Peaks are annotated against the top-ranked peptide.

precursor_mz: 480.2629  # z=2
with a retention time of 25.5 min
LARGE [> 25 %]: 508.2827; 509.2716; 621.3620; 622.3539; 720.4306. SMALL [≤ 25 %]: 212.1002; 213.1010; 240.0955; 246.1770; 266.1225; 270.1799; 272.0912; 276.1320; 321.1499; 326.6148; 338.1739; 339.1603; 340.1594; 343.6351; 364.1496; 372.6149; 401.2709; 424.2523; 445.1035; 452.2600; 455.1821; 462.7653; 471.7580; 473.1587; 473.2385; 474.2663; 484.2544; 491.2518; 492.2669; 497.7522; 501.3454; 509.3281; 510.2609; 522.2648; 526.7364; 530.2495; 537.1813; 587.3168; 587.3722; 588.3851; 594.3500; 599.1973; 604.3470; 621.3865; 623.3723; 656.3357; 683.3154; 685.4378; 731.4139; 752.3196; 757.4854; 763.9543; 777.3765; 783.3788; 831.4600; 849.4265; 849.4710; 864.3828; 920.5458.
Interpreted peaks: a2 = 212.1002, a2 13C = 213.1010, b2 = 240.0955, VLG internal = 270.1799, b3-H2O = 321.1499, y2 = 338.1739, b3 = 339.1603, prec-NH3++ = 471.7580, b5-H2O = 491.2518, y4 = 508.2827, b5 = 509.2716, a6 = 594.3500, b6-H2O = 604.3470, y5 = 621.3620, b6 = 622.3539, y6 = 720.4306, y7 = 831.4600
Leading candidate: QE(-h2o)VLGLYR (0.80)
Measured neutral mass: 958.511 Da

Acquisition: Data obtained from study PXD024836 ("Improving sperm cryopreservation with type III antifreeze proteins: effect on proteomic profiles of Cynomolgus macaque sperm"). The sample: organism: Macaca fascicularis; material: sperm. Enzymatic digestion was performed using trypsin. Instrument | timsTOF Pro.